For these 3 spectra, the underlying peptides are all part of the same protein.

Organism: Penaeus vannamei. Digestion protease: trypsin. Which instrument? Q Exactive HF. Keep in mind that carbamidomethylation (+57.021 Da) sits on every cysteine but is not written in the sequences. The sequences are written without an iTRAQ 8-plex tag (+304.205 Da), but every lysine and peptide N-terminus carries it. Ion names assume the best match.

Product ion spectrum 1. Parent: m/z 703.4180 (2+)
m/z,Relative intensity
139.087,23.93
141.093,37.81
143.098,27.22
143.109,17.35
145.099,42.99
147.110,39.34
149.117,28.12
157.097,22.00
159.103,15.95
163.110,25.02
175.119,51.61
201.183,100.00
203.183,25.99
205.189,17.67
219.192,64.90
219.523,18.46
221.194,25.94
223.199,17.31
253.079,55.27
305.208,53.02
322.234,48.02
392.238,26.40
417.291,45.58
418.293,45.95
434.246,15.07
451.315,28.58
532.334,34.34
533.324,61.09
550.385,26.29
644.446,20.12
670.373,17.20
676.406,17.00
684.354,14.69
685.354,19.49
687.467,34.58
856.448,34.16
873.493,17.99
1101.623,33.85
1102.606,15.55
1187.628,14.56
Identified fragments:
451.32 y1 +K
550.39 y2 +V
873.49 y5 +HAD
418.29 b1 +L
533.32 b2 +D
670.37 b3 +H
856.45 b5 +AD
305.21 cleaved tag
Best match: LDHADVK
Match confidence: 0.99

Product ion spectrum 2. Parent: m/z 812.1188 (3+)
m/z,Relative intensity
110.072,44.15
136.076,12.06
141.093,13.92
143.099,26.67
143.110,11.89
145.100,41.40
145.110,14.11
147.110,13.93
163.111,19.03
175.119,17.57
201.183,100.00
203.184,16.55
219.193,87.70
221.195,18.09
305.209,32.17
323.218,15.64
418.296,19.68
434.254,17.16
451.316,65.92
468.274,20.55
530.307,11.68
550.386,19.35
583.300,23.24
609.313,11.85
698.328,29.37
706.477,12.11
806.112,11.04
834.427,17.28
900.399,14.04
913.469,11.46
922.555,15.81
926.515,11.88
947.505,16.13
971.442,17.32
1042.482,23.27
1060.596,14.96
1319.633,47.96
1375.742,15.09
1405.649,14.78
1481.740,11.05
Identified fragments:
451.32 y1 +K
550.39 y2 +V
706.48 y4 +GV
922.56 y6 +SE
530.31 y7 2+ +H
434.25 b1 +E
834.43 b5
947.51 b6 +L
1060.60 b7 +L
1375.74 b10 +SID
806.11 p-H2O 3+
110.07 Imm-H
Best match: EQTGNLLSIDHSEGVVK
Match confidence: 0.99
Likely co-fragmented peptide: YDDMAAAMK, 2+, precursor 812.42. Ions: b2 583.30, b3 698.33, y6 926.52, b6 971.44, b7 1042.48

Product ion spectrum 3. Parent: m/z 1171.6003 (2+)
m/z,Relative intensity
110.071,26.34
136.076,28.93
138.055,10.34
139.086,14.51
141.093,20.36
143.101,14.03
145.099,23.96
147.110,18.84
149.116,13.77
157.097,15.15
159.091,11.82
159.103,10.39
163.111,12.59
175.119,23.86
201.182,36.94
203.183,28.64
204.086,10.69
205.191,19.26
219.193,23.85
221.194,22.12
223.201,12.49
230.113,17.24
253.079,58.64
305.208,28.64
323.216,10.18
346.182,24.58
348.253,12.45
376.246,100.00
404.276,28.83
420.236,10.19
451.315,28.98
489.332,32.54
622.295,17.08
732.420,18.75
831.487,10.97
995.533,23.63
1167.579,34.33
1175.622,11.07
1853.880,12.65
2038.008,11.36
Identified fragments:
175.12 y1 +R
346.18 y3 +GN
622.30 y5 +FE
995.53 y8 +FLI
1167.58 y10 +GD
1853.88 y17
376.25 b1 +A
489.33 b2 +I
732.42 b5 +GGE
831.49 b6 +V
1175.62 b9 +TQD
348.25 a1
Best match: AIGGEVTQDGDFLIFEGNR
Match confidence: 0.99

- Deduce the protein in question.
  Transcription elongation factor SPT5 (C7M84_000879, A0A423TV89).

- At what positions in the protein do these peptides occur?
  AIGGEVTQDGDFLIFEGNR (305-323), EQTGNLLSIDHSEGVVK (994-1010), LDHADVK (1011-1017).

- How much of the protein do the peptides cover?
  Of the 1028 residues in the protein, the peptides cover 43, or 4%.